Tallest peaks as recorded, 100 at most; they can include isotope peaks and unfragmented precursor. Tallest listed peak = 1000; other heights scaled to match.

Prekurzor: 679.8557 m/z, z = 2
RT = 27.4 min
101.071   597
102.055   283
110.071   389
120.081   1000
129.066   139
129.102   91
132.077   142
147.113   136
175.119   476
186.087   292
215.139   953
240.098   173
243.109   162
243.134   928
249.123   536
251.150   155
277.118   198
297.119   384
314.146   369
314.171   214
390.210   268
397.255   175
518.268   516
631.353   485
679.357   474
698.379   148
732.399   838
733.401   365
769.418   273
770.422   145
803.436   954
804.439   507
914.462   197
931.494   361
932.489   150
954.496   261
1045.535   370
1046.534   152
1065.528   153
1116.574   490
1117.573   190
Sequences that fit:
- LEANQATIQTNR, near certain
Molecular formula: C55H95N19O21; Intensity explained: 67%; Cleavages seen: 9 of 11; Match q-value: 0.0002; Protein match: DZANK-type domain-containing protein (Synpcc7942_1402, Q31ND7); Position in protein: 194-205; Organism: Synechococcus elongatus; Measured neutral mass: 1357.697 Da; Stretches of unproven order: L1-E2, T10-N11
Fragment matches: 175.119 y1, 390.210 y3, 518.268 y4, 631.353 y5, 732.399 y6, 803.436 y7, 931.494 y8, 1045.535 y9, 1116.574 y10, 243.134 b2, 314.171 b3, 914.462 y8-17, 215.139 a2, 186.087 AN internal, 243.109 NQ internal, 314.146 ANQ internal, 101.071 imm(Q), 102.055 imm(E), 733.401 y6 13C, 804.439 y7 13C, 932.489 y8 13C, 1046.534 y9 13C, 1117.573 y10 13C

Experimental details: Organism of origin: Synechococcus elongatus PCC 7942 = FACHB-805. Conditions of this sample: strain: PCC 7942; material: isolated thylakoid membranes; genotype: wild type; medium: BG11; treatment: growth light (40 µmol photons m-2 s-1); time: 14 days. Protein cleavage by trypsin. Source instrument: Q Exactive.